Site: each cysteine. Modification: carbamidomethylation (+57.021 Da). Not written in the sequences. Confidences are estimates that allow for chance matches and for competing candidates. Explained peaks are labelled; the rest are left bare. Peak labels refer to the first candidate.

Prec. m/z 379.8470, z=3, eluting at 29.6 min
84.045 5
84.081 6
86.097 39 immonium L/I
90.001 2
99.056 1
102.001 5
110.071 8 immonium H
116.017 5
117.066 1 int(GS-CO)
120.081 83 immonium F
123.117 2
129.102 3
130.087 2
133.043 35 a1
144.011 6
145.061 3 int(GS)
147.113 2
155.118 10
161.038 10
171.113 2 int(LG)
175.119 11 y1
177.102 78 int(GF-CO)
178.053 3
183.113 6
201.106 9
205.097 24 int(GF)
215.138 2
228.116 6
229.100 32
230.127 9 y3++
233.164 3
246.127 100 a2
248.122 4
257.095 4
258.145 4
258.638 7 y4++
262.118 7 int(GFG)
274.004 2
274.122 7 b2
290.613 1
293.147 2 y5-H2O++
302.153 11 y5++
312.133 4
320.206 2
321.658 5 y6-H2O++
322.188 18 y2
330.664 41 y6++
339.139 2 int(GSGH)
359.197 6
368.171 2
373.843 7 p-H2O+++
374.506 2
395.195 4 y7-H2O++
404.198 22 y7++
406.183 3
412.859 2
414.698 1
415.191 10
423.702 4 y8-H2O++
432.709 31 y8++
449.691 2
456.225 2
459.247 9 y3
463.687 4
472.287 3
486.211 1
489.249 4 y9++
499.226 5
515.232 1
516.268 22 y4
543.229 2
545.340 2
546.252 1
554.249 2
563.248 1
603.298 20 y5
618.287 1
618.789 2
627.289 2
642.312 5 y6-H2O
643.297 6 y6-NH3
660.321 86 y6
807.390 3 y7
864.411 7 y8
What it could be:
- CLGFGSGHFR	0.99
Mods: only the fixed ones
Elemental formula: C50H72N16O13S
Calculated monoisotopic mass: 1136.5185 Da
Mass error: +0.5 ppm
Backbone bonds with an ion: 9 of 9
Taxon: Homo sapiens
Cleavage: one end was not made by the enzyme
Stretches of unproven order: none

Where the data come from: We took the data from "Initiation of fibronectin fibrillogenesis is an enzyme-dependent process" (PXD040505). Sample species: Homo sapiens. Digestion: trypsin. The method of fragmentation was HCD.